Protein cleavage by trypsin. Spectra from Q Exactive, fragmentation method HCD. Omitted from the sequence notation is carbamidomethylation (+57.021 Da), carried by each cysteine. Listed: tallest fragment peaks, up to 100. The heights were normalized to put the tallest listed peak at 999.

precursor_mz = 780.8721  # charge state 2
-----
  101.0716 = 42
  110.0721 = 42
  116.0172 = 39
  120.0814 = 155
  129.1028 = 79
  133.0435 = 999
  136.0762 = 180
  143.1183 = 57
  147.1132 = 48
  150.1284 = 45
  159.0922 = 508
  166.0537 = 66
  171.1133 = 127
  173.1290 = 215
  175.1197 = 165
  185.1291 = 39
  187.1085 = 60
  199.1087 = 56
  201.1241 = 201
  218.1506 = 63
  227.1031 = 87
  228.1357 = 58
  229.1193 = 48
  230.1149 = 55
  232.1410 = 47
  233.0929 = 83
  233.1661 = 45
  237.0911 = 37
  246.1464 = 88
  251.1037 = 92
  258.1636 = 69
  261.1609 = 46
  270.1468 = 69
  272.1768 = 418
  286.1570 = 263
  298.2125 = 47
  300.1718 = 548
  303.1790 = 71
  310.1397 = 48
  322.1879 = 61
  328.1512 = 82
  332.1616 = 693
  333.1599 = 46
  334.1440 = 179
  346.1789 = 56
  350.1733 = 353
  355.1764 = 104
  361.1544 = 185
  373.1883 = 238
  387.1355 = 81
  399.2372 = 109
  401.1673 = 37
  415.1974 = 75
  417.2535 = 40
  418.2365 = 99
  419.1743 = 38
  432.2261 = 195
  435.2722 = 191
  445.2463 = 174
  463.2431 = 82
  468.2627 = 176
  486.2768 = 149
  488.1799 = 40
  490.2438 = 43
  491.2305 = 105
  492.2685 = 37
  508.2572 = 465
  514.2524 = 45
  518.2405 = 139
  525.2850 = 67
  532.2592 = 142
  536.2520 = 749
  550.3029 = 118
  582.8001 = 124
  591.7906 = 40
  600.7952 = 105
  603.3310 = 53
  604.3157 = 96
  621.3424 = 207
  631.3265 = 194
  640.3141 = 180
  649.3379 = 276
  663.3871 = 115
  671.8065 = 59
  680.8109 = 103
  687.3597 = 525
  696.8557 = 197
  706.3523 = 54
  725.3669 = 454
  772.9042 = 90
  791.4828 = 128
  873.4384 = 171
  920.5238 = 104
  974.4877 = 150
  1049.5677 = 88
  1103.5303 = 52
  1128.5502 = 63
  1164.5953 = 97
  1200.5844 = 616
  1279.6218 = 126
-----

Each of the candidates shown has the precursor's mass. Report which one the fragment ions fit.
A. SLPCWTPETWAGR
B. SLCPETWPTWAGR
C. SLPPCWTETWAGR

Final answer: B, SLCPETWPTWAGR.

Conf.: near certain, 99%
Peak identities:
ion	m/z
immonium C(cam)	133.0435
y10	1200.5844
y6	687.3597
immonium W	159.0922
a2	173.1290
b2	201.1241
b3	361.1544
y7	873.4384
y1	175.1197
y8	974.4877
y10^2	600.7952
y11^2	680.8109
PET internal	328.1512
CPE internal	387.1355
y3	303.1790
y11-H2O^2	671.8065
y9	1103.5303
PET-H2O internal	310.1397
y2	232.1410
a3	333.1599
CPET internal	488.1799
y10-H2O^2	591.7906